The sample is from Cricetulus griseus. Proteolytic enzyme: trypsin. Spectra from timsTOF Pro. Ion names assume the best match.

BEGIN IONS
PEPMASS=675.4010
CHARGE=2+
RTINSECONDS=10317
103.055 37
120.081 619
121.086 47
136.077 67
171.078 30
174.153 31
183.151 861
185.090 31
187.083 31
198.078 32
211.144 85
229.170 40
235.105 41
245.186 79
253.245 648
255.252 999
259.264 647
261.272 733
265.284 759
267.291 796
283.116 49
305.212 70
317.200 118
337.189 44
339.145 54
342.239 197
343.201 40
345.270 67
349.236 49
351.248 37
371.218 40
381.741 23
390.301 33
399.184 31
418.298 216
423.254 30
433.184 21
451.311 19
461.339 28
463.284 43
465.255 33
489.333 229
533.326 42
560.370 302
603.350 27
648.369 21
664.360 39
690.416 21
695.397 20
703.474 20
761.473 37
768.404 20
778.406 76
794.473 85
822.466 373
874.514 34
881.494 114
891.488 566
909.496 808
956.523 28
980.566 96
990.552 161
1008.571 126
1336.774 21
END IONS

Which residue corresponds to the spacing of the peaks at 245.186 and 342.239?
The gap comes to 97.053. The residue that fits is proline (P), residue mass 97.053.

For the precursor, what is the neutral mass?
Subtract 1.00728 from the m/z and multiply the result by 2: 1348.787 Da.

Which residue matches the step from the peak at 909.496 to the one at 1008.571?
Measured gap 99.075 versus residue mass 99.068: a match to valine (V).

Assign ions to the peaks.
y2 +LI (245.186); y3 +P (342.239); b1 +[TMTpro]-L (418.298); b2 +A (489.333); b3 +A (560.370); b5 +DF (822.466); b6 +S (909.496); b7 +V (1008.571); b6-18 (891.488); b7-18 (990.552); a1 (390.301); a2 (461.339); a5 (794.473); a7 (980.566); imm. F (120.081); tag ion (305.212); imm. F 13C (121.086)

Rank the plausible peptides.
[TMTpro]-LAADFSVPLI, 99%

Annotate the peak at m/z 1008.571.
The m/z 1008.571 peak is b7, meaning the first 7 residues (LAADFSV), charge 1+.

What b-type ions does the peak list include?
b1, b2, b3, b5, b6 and b7.

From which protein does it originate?
Multifunctional protein CAD (Cad, A0A9J7GDP4), residues 1418 to 1427 (shared; other genes: 1).

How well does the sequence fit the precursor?
We calculate m/z 675.4036, so the error is -3.9 ppm.